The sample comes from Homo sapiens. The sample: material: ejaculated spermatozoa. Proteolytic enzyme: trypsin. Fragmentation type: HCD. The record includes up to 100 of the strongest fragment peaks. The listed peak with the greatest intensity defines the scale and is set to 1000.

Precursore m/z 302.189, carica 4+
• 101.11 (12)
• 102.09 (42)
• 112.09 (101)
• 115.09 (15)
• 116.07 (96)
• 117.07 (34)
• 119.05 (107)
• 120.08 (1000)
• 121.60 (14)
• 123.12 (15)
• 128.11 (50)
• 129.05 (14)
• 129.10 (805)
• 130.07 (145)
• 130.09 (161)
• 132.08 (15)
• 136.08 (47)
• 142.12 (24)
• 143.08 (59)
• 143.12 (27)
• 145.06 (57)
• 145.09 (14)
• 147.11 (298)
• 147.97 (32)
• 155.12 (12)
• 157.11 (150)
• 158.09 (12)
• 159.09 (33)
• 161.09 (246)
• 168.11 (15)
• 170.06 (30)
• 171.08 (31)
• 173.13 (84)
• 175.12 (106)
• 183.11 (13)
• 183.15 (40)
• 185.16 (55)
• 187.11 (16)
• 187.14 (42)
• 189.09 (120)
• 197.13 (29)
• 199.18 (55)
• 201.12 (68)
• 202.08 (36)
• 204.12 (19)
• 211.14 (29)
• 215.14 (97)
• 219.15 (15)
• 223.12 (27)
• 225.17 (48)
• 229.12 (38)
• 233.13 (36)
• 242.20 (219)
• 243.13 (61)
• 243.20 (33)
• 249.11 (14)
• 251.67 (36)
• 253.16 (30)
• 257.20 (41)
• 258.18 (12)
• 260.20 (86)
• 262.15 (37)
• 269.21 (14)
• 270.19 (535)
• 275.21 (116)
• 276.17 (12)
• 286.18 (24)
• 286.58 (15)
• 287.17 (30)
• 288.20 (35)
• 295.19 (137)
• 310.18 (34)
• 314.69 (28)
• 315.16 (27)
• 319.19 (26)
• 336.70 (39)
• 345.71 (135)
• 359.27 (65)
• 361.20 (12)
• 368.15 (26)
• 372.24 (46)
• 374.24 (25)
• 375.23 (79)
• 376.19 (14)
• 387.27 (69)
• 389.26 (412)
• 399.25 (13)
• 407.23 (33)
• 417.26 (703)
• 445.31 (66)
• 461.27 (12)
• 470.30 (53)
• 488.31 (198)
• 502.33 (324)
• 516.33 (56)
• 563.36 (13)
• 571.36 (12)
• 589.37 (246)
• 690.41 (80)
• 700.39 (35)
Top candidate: RLFVTSGGLKK - secure
Mods: none; Molecular formula: C55H96N16O14; Theoretical neutral mass: 1204.7292 Da; Bonds covered: 8 of 10; Taxon: Homo sapiens; Observed mass: 1204.727 Da; Stretches of unproven order: R1-L2, G8-L9
Assignments:
mz,ion
120.08,Imm-F
129.10,y1-H2O
417.26,b3
270.19,b2
389.26,a3
502.33,y5
147.11,y1
589.37,y6
161.09,internal TS-CO
242.20,a2
130.09,y1-NH3
295.19,y6^2
345.71,y7^2
189.09,internal TS
275.21,y2
112.09,Imm-R-NH3
173.13,internal VT-CO
690.41,y7
201.12,internal VT
445.31,y4
145.06,internal SG
516.33,b4
257.20,y2-H2O
336.70,y7-H2O^2
202.08,internal SGG
251.67,y5^2
117.07,internal SG-CO
171.08,internal TS-H2O
253.16,b2-NH3
197.13,y6^3
315.16,internal SGGL
286.18,y6-H2O^2
183.11,internal VT-H2O
399.25,b3-H2O
461.27,internal LFVT
571.36,y6-H2O
101.11,Imm-K
258.18,y2-NH3